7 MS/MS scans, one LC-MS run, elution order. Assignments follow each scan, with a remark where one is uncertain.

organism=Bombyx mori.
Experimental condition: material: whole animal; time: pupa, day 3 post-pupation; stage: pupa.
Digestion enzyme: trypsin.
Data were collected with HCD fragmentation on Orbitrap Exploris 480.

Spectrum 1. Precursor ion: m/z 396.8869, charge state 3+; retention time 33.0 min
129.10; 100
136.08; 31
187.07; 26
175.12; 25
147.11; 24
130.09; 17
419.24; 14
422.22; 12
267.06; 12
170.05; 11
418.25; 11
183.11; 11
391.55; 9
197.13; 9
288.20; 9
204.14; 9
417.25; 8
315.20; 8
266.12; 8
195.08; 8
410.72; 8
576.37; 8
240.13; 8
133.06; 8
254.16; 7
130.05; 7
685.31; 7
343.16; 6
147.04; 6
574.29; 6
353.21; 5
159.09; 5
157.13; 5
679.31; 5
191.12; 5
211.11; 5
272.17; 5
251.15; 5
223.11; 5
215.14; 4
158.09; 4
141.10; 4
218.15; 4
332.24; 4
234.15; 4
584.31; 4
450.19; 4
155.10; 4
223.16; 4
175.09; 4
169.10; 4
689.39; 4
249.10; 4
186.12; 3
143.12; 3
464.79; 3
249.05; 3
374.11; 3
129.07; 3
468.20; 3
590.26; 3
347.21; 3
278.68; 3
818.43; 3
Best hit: EKIEDEIKGK
ID confidence: highly likely
Also possible: none found
Precursor mass error: -0.8 ppm | Precursor neutral mass: 1187.639 Da
Identified fragments:
129.10 → y1-H2O
147.11 → y1
130.09 → y1-NH3
204.14 → y2
315.20 → y3-NH3
240.13 → b2-H2O
223.16 → y4 2+
689.39 → y6
186.12 → y2-H2O
278.68 → y5-H2O 2+
818.43 → y7

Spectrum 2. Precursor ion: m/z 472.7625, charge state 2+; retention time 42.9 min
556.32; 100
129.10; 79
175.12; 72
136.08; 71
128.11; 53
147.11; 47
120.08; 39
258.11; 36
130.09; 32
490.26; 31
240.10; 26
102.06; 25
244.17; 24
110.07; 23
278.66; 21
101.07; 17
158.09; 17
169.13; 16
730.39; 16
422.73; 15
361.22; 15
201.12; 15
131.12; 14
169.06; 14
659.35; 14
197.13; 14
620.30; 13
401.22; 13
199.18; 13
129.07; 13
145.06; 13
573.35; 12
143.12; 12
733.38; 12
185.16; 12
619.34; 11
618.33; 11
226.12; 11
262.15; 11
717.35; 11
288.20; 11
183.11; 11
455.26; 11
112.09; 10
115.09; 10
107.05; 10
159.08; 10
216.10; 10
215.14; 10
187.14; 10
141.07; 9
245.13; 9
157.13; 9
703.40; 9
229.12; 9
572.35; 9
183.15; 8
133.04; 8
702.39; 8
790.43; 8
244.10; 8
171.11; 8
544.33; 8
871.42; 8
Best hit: SSTLPAGVGR
ID confidence: less likely
Also possible: TLSPNGSIR (less likely)
The fragments do not clearly separate these candidates.
Precursor neutral mass: 943.510 Da
Identified fragments (top candidate):
556.32 → y6
175.12 → y1
258.11 → b3-H2O
278.66 → y6 2+
158.09 → y1-NH3
112.09 → imm. R-NH3

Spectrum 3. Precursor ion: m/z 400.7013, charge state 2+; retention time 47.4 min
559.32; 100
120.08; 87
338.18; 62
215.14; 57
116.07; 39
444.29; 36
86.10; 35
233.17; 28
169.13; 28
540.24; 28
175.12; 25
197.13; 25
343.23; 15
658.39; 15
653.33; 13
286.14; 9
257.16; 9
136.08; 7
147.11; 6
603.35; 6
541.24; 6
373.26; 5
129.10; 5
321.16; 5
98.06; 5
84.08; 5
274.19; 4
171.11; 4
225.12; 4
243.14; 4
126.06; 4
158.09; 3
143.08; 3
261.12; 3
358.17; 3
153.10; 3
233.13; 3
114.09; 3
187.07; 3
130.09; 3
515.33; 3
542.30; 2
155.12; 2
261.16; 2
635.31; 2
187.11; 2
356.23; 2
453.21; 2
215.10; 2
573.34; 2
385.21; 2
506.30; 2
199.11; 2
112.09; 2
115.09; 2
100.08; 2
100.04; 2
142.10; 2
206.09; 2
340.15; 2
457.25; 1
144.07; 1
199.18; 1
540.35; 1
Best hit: no reliable match
Precursor neutral mass: 799.388 Da

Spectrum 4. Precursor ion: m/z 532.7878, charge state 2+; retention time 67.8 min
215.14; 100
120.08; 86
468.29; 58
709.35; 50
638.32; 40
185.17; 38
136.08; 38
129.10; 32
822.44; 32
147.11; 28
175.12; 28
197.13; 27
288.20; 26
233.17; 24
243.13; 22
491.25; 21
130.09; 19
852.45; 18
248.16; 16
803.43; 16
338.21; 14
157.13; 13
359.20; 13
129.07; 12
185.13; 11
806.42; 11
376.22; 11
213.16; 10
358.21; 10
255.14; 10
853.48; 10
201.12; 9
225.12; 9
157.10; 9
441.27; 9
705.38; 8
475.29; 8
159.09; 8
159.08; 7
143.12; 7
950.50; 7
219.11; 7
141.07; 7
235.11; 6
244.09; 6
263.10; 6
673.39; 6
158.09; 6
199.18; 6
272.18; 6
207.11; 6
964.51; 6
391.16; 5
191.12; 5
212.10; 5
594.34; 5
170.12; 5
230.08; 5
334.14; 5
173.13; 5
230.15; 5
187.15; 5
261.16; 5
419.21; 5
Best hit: EILAFDQTK
ID confidence: almost certain
Also possible: none found
Precursor mass error: +5.7 ppm | Precursor neutral mass: 1063.561 Da
Identified fragments:
215.14 → a2
120.08 → imm. F
709.35 → y6
638.32 → y5
129.10 → y1-H2O
822.44 → y7
147.11 → y1
243.13 → b2
491.25 → y4
130.09 → y1-NH3
248.16 → y2
338.21 → b3-H2O
157.13 → internal-LA-CO
359.20 → y3-NH3
185.13 → internal-LA
376.22 → y3
358.21 → y3-H2O
225.12 → b2-H2O
219.11 → internal-AF
235.11 → internal-FD-CO
244.09 → internal-DQ
263.10 → internal-FD
391.16 → internal-FDQ
191.12 → internal-AF-CO
334.14 → internal-AFD
230.15 → y2-H2O

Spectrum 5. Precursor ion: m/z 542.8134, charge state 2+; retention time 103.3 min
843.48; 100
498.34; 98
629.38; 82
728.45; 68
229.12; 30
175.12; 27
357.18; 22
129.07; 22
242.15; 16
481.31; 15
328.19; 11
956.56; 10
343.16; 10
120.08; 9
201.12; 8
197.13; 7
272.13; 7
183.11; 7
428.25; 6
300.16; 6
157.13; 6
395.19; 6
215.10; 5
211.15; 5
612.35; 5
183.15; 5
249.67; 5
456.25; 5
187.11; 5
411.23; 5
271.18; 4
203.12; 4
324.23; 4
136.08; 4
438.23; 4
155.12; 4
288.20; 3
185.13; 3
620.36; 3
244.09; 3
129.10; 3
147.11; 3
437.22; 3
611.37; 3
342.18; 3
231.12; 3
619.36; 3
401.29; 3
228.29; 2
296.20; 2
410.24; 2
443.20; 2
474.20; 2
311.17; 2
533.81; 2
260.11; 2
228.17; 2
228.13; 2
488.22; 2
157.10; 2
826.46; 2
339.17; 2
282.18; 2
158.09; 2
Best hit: GALDVMPLLR
ID confidence: almost certain
Also possible: none found
Precursor mass error: +1.1 ppm | Protein: Mannosyltransferase (A0A8R1WHX9) | Precursor neutral mass: 1083.612 Da
Identified fragments:
843.48 → y7
498.34 → y4
629.38 → y5
728.45 → y6
229.12 → internal-LD
175.12 → y1
357.18 → b4
129.07 → b2
242.15 → b3
481.31 → y4-NH3
328.19 → internal-LDV
956.56 → y8
201.12 → internal-LD-CO
428.25 → a5
300.16 → internal-ALD
157.13 → internal-AL-CO
215.10 → internal-DV
211.15 → internal-PL
612.35 → y5-NH3
183.15 → internal-PL-CO
456.25 → b5
187.11 → internal-DV-CO
271.18 → y2-NH3
203.12 → internal-VM-CO
324.23 → internal-PLL
288.20 → y2
185.13 → internal-AL
342.18 → internal-MPL
231.12 → internal-VM
401.29 → y3
533.81 → precursor-H2O 2+
826.46 → y7-NH3
339.17 → b4-H2O
158.09 → y1-NH3

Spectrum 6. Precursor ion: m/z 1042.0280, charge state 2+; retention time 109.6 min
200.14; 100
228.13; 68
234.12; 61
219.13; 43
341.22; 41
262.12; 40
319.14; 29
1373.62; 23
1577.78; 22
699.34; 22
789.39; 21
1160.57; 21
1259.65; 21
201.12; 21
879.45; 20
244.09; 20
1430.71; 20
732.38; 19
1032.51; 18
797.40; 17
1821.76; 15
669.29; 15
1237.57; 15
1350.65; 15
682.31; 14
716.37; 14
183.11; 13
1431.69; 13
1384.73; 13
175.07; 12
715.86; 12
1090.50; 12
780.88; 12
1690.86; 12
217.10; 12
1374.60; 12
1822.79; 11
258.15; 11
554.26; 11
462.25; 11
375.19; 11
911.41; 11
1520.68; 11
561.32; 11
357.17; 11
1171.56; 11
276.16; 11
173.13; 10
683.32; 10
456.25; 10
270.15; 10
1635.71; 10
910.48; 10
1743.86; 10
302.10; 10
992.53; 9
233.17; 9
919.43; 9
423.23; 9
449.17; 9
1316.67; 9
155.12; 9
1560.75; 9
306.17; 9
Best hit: unknown
Precursor neutral mass: 2082.041 Da

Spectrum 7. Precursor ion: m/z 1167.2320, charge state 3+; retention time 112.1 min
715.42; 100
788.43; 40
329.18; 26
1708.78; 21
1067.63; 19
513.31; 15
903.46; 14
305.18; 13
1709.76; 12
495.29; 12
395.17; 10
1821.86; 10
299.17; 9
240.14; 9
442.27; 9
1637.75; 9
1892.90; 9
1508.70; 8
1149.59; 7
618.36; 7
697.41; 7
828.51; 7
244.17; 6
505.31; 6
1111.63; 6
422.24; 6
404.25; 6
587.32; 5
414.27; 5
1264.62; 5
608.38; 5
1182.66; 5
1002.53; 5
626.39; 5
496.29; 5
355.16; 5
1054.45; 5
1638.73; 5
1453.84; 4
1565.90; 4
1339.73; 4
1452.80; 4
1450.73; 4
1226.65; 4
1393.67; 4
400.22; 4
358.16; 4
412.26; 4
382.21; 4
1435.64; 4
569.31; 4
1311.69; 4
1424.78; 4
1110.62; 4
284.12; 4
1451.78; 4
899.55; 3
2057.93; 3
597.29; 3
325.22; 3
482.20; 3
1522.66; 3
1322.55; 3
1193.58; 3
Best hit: EPWSTDENIMHISYESGVLEDPAAIPPGGIFK
ID confidence: highly likely
Also possible: none found
Precursor mass error: +2.5 ppm | Protein: Argininosuccinate synthase (A0A8R1WIF6) | Precursor neutral mass: 3498.674 Da
Identified fragments:
715.42 → y7
1067.63 → y11
395.17 → b3-H2O
240.14 → internal-PAA
618.36 → y6
828.51 → y8
422.24 → internal-PPGGI
1182.66 → y12
1054.45 → b9-H2O
358.16 → internal-LED
1435.64 → b12-H2O
569.31 → internal-PPGGIF
1311.69 → y13
1424.78 → y14
284.12 → internal-DPA
899.55 → y9
2057.93 → b18-H2O
482.20 → b4-H2O
1522.66 → b13-H2O
1322.55 → b11-H2O